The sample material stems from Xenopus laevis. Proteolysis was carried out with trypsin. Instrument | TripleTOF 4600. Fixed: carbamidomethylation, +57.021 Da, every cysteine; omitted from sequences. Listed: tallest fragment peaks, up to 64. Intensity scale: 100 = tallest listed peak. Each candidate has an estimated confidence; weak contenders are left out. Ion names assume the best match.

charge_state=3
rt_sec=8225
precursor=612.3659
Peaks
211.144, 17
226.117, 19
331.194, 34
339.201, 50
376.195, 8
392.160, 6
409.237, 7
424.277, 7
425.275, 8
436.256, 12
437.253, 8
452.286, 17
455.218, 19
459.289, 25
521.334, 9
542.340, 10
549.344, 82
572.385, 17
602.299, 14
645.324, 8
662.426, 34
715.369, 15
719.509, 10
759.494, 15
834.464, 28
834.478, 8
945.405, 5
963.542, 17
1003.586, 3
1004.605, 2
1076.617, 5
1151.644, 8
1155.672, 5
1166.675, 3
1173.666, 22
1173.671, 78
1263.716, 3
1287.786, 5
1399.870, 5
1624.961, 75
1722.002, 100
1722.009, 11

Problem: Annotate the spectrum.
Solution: [(331.194, "y3 +PSK"), (459.289, "y4 +K"), (572.385, "y5 +I"), (834.478, "y7 +DF"), (1076.617, "y9 +IE"), (1173.666, "y10 +P"), (1624.961, "y14"), (1722.002, "y15 +P"), (211.144, "b2 +IP"), (436.256, "b4 +PQ"), (549.344, "b5 +L"), (662.426, "b6 +I"), (759.494, "b7 +P"), (1263.716, "b11"), (409.237, "y7-NH3++"), (455.218, "internal PIED"), (715.369, "internal PIEDFI")]

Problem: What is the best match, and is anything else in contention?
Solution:
#1 IPPQLIPIEDFIKPSK (99%)

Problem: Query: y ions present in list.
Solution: y3, y4, y5, y7, y9, y10, y14 and y15.